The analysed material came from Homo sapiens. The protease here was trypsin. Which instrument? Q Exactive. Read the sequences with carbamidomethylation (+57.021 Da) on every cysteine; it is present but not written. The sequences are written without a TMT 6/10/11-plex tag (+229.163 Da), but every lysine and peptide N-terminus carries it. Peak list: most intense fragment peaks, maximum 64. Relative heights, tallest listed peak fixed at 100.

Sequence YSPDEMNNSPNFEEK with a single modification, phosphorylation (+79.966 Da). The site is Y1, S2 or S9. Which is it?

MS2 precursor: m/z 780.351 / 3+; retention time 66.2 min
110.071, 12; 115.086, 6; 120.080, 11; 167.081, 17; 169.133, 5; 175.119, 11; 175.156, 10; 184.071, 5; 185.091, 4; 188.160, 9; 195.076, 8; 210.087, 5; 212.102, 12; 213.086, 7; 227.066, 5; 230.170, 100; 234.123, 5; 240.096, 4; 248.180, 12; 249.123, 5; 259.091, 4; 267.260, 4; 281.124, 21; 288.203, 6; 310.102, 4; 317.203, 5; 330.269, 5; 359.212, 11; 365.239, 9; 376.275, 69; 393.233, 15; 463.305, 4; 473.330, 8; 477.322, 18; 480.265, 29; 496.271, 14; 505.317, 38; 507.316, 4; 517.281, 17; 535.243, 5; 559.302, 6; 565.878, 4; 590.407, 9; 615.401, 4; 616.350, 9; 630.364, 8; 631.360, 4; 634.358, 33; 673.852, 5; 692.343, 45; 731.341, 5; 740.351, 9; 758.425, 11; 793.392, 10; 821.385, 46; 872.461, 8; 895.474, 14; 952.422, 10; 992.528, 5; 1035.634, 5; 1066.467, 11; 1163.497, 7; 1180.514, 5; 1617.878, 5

The modification resides on S9; written in full, YSPDEMNNS(+79.97)PNFEEK. Putting the modification on S9 matches b2 at 480.265, b4 at 692.343 and b5 at 821.385; putting it on S2 does not. Supporting ion data: b2 at 480.265, b4 at 692.343 and b5 at 821.385. Fit: S9, not Y1.

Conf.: very high
Interpreted peaks: imm(F) 120.08; int. SP-H2O 167.08; int. SP 185.09; int. PN 212.10; int. PD 213.09; intact tag 230.17; int. EE 259.09; a1 365.24; y1 376.28; b1 393.23; b2 480.27; y2 505.32; b3-H2O 559.30; y3-H2O 616.35; y3 634.36; b4 692.34; a5 793.39; b5 821.39; y5 895.47; b6 952.42; y6 992.53; b7 1066.47; b8 1180.51